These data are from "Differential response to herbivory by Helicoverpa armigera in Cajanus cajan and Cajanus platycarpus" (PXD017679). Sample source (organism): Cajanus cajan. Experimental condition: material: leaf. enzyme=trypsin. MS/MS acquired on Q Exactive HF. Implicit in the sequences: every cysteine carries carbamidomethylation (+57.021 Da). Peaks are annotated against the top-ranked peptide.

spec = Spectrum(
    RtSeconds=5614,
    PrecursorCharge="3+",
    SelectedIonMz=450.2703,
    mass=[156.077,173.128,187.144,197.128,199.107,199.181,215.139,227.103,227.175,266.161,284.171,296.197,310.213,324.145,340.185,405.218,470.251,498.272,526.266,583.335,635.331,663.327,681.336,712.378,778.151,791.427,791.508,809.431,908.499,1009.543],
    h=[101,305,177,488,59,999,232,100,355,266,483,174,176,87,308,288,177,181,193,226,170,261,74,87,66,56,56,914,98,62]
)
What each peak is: 284.171 = y2+ | 470.251 = y3+ | 583.335 = y4+ | 712.378 = y5+ | 809.431 = y6+ | 405.218 = y6++ | 908.499 = y7+ | 1009.543 = y8+ | 227.175 = b2+ | 266.161 = y2-H2O+ | 791.427 = y6-H2O+ | 199.181 = a2+ | 187.144 = int(IT-CO) | 197.128 = int(VP) | 199.107 = int(PE-CO) | 215.139 = int(IT) | 227.103 = int(PE) | 324.145 = int(WH) | 340.185 = int(PEL) | 526.266 = int(PELW) | 663.327 = int(PELWH)
Potential peptides:
  LLITVPELWHK (0.99)
Calculated mass: 1347.7915 Da; Precursor error: -1.8 ppm; Source protein: 4-coumarate--CoA ligase-like 7 (KK1_022208, A0A151TNK3); Residues the ladder does not order: H10-K11